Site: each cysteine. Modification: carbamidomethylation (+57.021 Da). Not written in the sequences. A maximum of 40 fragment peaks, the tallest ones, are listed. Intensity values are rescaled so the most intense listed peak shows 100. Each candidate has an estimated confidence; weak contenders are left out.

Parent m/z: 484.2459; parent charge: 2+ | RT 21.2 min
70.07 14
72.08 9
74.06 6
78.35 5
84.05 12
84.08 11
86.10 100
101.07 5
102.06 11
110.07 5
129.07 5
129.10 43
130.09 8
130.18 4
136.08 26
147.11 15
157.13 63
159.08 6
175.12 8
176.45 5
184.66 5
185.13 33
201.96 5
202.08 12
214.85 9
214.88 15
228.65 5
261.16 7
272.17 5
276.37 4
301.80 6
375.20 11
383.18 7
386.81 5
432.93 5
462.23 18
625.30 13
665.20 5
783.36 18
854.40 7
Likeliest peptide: LAGTYSGGNK (very strong, 99%)
Modifications: none; Calculated mass: 966.4771 Da; Share of listed intensity explained: 75%; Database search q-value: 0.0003; Residues the ladder does not order: G3-T4
Peak labels:
- imm T, 74.06
- imm K-NH3, 84.08
- imm L/I, 86.10
- internal AG-CO, 101.07
- internal AG, 129.07
- y1-H2O, 129.10
- y1-NH3, 130.09
- imm Y, 136.08
- y1, 147.11
- a2, 157.13
- internal GT, 159.08
- b2, 185.13
- internal SGG, 202.08
- y2, 261.16
- y4, 375.20
- y8-H2O++, 383.18
- y5, 462.23
- y6, 625.30
- y8, 783.36
- y9, 854.40

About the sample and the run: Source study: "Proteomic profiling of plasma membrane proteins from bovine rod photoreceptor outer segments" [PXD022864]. Species listed for the study: Bos taurus and Mus musculus. Peptides were generated by digestion with trypsin. Fragmentation was carried out by HCD, with Q Exactive HF as the instrument.